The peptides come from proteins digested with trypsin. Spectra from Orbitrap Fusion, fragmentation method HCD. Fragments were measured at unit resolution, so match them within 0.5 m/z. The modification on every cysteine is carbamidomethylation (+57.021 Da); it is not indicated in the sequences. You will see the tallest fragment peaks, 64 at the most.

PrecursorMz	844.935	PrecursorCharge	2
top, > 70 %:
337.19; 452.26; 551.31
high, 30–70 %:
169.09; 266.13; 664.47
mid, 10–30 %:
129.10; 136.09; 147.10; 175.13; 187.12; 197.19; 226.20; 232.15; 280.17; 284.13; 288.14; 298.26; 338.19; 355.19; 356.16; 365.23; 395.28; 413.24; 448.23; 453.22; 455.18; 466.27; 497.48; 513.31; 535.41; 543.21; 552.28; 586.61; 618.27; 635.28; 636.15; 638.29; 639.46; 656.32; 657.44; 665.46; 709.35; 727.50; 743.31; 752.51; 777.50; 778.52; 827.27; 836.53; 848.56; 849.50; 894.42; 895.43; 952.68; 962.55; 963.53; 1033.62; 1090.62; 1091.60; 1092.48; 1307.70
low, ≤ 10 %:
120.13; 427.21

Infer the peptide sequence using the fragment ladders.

The precursor ion at m/z 844.935 carries charge 2+, so its neutral mass is 1687.855 Da.

From the C-terminus, the y series, with water plus one proton (19.018) as its origin:
y1 175.13: +156.11 = R
y2 232.15: +57.02 = G
y3 395.28: +163.13 = Y
y4 452.26: +56.98 = G
y5 551.31: +99.05 = V
y6 664.47: +113.16 = L/I
y7 777.50: +113.03 = L/I
y8 848.56: +71.06 = A
y9 962.55: +113.99 = N
y10 1033.62: +71.07 = A
y11 1090.62: +57.00 = G
Difference between MH+ and the last y ion: 598.24 = residues not identified by this step

From a start of one proton (1.007), the b ions read from the N-terminal end:
b(n) 187.12: +186.11 = possibly W, or A + D, or E + G, or S + V
b(n) 284.13: +97.01 = P
b(n) 656.32: +372.19 = possibly W + W
b(n) 727.50: +71.18 = A

The complement of y 1090.62 lies 315.12 from b 284.13: possibly E + W

Sequence with mass gaps: [gap 186.11]P[gap 315.12]GANALLVGYGR. Mass does not tell L from I, so L stands for either.

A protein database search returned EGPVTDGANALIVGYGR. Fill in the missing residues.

Gap 186.11 -> EG (186.064)
Gap 315.12 -> VTD (315.143)
The whole peptide comes to 1687.853 Da, against 1687.855 measured.

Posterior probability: 0.99
Peak identities: 136.09 is immonium Y; 169.09 is b2-H2O; 175.13 is y1; 187.12 is b2; 232.15 is y2; 266.13 is b3-H2O; 284.13 is b3; 355.19 is a4; 365.23 is b4-H2O; 395.28 is y3; 452.26 is y4; 453.22 is y4 13C; 466.27 is b5-H2O; 551.31 is y5; 552.28 is y5 13C; 638.29 is b7-H2O; 656.32 is b7; 664.47 is y6; 665.46 is y6 13C; 709.35 is b8-H2O; 727.50 is b8; 777.50 is y7; 778.52 is y7 13C; 848.56 is y8; 849.50 is y8 13C; 894.42 is b10-H2O; 895.43 is b10-NH3; 962.55 is y9; 963.53 is y9 13C; 1033.62 is y10; 1090.62 is y11; 1091.60 is y11 13C